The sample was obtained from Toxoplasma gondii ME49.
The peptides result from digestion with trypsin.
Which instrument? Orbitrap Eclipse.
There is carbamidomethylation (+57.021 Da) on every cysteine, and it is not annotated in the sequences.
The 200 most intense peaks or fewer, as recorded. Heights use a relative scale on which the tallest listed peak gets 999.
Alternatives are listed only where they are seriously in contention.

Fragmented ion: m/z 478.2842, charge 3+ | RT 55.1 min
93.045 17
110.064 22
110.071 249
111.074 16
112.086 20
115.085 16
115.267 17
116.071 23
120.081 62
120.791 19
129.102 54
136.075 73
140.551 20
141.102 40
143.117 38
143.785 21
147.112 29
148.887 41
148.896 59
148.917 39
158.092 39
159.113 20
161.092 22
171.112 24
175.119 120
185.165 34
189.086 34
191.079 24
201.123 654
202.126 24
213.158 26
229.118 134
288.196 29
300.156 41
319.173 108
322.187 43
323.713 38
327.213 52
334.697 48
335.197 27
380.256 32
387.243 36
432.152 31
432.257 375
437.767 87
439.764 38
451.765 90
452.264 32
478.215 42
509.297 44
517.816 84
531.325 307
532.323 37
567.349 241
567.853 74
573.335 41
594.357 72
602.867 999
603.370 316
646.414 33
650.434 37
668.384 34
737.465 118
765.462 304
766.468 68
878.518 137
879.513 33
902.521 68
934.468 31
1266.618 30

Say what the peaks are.
110.071 Imm-H, 111.074 Imm-H isotope, 112.086 Imm-R-NH3, 143.117 int. AV-CO, 158.092 y1-NH3, 171.112 int. AV, 175.119 y1, 185.165 int. VL-CO, 201.123 a2, 202.126 a2 isotope, 213.158 int. VL, 229.118 b2, 300.156 b3, 319.173 y3, 327.213 int. AVR, 334.697 y6 2+, 335.197 y6 2+ isotope, 432.257 y4, 439.764 y8 2+, 451.765 b8 2+, 452.264 b8 2+ isotope, 509.297 y9-NH3 2+, 517.816 y9 2+, 531.325 y5, 567.349 y10 2+, 567.853 y10 2+ isotope, 594.357 y11-NH3 2+, 602.867 y11 2+, 603.370 y11 2+ isotope, 668.384 y6, 737.465 a7, 765.462 b7, 766.468 b7 isotope, 878.518 y8, 902.521 b8

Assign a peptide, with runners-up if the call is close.
DLAVRPLHVLSGR - confident, 99%

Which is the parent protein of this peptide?
Mitochondrial carrier superfamily protein (TGME49_216660, A0A125YFT1), residues 139 to 151.

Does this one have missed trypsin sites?
No missed sites.